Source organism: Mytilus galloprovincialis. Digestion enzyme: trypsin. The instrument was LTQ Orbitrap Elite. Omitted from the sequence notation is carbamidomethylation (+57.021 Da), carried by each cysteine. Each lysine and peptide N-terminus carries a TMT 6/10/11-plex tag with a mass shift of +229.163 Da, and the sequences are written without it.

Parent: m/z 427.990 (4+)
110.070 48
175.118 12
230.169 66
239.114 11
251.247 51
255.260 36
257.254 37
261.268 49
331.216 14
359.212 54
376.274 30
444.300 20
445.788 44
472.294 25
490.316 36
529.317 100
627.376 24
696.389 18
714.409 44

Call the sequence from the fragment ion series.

Precursor m/z = 427.990, charge = 4+, neutral mass = 1707.931 Da.

The y series is read from the C-terminus and starts from water plus a proton (19.018):
y1 376.274: +357.256 = K(+229.16)
y2 490.316: +114.042 = N
y3 627.376: +137.060 = H
y4 714.409: +87.033 = S
Mass difference, last y ion to MH+: 994.53 = a stretch of undetermined residues

b ions in order from the N-terminus, measured from a proton (1.007):
b1 359.212: +358.205 = E with the terminal +229.16
b2 472.294: +113.082 = L/I
b3 529.317: +57.023 = G

The complement of y 714.409 lies 466.22 from b 529.317: a stretch of undetermined residues

The steps fix ELG{466.22}SHNK, where a mass stands for residues that they leave open. L stands for leucine or isoleucine, which have the same mass.

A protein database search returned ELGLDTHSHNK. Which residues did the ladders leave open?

466.22 Da is LDTH, whose residues add up to 466.218.
Whole peptide: calculated 1707.931 Da, measured 1707.931.

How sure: 99%
Peaks accounted for:
  110.070 Imm-H
  230.169 cleaved tag
  239.114 internal-TH
  331.216 a_1
  359.212 b_1
  376.274 y_1
  444.300 a_2
  472.294 b_2
  490.316 y_2
  529.317 b_3
  627.376 y_3
  714.409 y_4